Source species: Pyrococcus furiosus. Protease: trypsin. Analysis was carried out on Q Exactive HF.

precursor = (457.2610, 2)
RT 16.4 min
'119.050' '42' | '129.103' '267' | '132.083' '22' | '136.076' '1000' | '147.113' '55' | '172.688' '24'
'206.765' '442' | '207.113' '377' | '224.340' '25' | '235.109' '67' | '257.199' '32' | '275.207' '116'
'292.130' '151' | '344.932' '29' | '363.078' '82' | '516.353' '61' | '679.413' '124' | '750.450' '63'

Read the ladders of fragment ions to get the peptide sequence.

A precursor at m/z 457.2610 with charge 2+ means a neutral mass of 912.507 Da.

y series | from C-terminus | start H2O + H+ (19.018):
y1 147.113: +128.095 = K
y2 275.207: +128.094 = K
y ion 516.353: +241.146 = a gap that may be L/I + Q (this step gives no order)
y ion 679.413: +163.060 = Y
y ion 750.450: +71.037 = A
How far from the last y ion to MH+? 163.06 = Y

The steps fix YAY[241.146 Da]KK, where a mass stands for residues that they leave open.

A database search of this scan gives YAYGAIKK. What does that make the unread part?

- GAI: calculated 241.143, observed 241.146
Total: 912.507 Da calculated, 912.507 Da from the precursor.

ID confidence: 99%
Assigned peaks: y1 +K (147.11), y2 +K (275.21), y5 +GAI (516.35), y6 +Y (679.41), y7 +A (750.45), b2 +YA (235.11), y1-H2O (129.10), y2-H2O (257.20), a2 (207.11), internal AYG (292.13), Y immonium (136.08)